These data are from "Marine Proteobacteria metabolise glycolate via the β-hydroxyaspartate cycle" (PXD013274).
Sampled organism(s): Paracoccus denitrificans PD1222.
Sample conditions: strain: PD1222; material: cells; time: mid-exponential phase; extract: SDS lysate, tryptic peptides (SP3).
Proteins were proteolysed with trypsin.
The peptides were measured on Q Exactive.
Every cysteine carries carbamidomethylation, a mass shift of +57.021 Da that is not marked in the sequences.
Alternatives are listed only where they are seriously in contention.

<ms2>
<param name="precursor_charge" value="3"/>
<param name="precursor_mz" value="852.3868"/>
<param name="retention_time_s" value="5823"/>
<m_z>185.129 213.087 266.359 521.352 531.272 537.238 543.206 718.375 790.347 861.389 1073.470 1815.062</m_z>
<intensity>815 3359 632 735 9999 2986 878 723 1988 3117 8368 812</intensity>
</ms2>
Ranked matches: {"LASGEFIGCFGLTEPDAGSDPAGMR": 0.90}
Mods: only the fixed ones | Chemical formula: C109H167N29O38S2 | Calculated monoisotopic mass: 2554.1468 Da | Mass error: -3.2 ppm | Bonds covered: 6 of 24 | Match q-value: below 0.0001 | From protein: glutaryl-CoA dehydrogenase (ETF) (Pden_4412, A1BAD2) | Protein's organism: Paracoccus denitrificans | Order not shown by the fragments: L1-A2, S3-I7, G8-E14, P15-D16, G18-D20, P21-R25
Peak assignments:
y5	531.27
y11	1073.47
internal PD	213.09
y9	861.39
y11++	537.24
y8	790.35
internal PDAGSD	543.21
b2	185.13
b7	718.38